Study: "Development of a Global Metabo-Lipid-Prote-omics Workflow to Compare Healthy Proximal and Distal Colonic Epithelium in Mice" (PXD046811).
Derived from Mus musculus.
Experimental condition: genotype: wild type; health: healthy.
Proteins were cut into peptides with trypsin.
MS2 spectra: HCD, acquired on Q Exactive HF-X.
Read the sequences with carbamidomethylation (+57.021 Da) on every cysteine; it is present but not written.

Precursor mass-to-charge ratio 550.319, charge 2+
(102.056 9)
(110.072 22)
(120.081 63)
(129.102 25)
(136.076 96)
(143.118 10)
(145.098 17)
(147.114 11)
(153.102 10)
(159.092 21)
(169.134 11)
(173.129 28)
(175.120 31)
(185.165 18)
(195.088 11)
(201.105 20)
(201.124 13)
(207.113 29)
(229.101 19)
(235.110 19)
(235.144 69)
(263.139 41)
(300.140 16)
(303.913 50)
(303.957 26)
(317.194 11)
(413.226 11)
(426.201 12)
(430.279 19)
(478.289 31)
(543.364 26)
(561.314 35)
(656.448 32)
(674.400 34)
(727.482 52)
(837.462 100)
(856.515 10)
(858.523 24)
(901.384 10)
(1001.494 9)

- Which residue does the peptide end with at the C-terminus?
  That is arginine (R).

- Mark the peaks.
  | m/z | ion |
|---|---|
| 175.120 | y1 +R |
| 317.194 | y3 +AA |
| 430.279 | y4 +L |
| 543.364 | y5 +L |
| 656.448 | y6 +L |
| 727.482 | y7 +A |
| 858.523 | y8 +M |
| 478.289 | y9^2 +P |
| 300.140 | int(PMA) |
| 413.226 | int(PMAL) |

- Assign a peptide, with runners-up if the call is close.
  GSPMALLLAAR - secure

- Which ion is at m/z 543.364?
  m/z 543.364 corresponds to y5, i.e. the last 5 residues (LLAAR), charge 1+.

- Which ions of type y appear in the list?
  y1, y3, y4, y5, y6, y7, y8 and y9.

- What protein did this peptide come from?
  Uncharacterized protein C6orf132 homolog (Q91Z58), residues 849 to 859.